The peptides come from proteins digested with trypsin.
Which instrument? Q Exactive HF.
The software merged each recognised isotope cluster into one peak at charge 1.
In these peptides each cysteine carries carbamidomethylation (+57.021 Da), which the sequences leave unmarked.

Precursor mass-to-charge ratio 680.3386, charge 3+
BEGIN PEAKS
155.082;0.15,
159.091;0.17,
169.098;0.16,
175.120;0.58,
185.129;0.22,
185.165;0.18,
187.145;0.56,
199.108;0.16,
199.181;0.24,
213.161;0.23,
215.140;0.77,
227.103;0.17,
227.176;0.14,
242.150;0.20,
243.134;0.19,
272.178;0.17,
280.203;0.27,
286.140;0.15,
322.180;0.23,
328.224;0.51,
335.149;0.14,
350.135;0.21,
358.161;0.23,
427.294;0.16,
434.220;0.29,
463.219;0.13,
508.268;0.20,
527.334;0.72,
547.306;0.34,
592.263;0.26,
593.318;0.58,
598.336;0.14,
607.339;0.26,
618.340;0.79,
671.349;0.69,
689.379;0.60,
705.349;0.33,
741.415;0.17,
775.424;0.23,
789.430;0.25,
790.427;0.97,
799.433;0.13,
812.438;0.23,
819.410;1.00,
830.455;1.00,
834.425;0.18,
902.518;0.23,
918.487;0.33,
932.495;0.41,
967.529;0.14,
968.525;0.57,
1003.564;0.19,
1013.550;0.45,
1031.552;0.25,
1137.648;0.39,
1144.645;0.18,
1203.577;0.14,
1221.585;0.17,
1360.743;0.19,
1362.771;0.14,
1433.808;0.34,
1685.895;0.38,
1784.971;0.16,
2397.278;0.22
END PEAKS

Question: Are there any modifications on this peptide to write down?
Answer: No, there is none to report.

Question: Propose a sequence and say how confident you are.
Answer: IEDYALIGDMQTAALVCR - 99%

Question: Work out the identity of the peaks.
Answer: 175.120 = y1, 335.149 = y2, 434.220 = y3, 547.306 = y4, 618.340 = y5, 689.379 = y6, 790.427 = y7, 918.487 = y8, 1221.585 = y11, 243.134 = b2, 358.161 = b3, 592.263 = b5, 705.349 = b6, 215.140 = a2, 286.140 = int. IGD, 350.135 = int. DYA, 463.219 = int. DYAL

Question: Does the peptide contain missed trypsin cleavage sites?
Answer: Zero missed sites.

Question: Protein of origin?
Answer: Trehalase (SRIMR7_32315, A0ABY3Z963), residues 27 to 44.

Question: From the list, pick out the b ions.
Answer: b2, b3, b5 and b6.

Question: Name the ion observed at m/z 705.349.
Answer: The identity of the m/z 705.349 peak is b6: the first 6 residues (IEDYAL), charge 1+.